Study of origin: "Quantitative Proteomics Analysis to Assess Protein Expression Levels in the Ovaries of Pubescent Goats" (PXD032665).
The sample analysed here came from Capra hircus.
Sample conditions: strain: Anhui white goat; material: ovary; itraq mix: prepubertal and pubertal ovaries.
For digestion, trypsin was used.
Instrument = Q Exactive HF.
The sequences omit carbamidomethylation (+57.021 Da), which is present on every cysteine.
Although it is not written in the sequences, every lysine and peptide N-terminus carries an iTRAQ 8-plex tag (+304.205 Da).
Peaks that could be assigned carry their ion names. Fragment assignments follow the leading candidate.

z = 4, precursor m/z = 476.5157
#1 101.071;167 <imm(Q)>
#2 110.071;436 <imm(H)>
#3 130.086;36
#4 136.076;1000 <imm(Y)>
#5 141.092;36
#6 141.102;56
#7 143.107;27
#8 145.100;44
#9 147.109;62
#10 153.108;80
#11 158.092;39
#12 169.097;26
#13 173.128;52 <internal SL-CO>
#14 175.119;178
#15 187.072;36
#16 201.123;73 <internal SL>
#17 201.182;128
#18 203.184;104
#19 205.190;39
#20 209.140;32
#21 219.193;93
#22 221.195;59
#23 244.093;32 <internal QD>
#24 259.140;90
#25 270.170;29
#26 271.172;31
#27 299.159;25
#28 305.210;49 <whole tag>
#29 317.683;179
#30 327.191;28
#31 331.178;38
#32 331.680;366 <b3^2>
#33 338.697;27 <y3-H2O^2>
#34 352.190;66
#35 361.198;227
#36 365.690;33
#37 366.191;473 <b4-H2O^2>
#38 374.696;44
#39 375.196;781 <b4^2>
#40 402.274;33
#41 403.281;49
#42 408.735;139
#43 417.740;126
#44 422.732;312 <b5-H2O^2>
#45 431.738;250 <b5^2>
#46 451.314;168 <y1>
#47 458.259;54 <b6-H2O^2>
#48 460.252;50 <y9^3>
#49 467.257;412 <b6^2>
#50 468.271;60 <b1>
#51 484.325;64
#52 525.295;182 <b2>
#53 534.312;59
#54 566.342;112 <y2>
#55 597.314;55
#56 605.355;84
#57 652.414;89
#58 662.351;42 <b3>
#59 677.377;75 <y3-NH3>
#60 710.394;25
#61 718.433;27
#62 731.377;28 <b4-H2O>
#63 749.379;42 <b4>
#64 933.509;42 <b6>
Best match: YGHSLALYQDK
Match confidence: 99%
Mods: only the fixed ones; Chemical formula: C73[13C]14H135N21[15N]2O24; Theoretical neutral mass: 1902.0461 Da; Mass error: -6.5 ppm; Explained intensity: 67%; Bonds covered: 8 of 10; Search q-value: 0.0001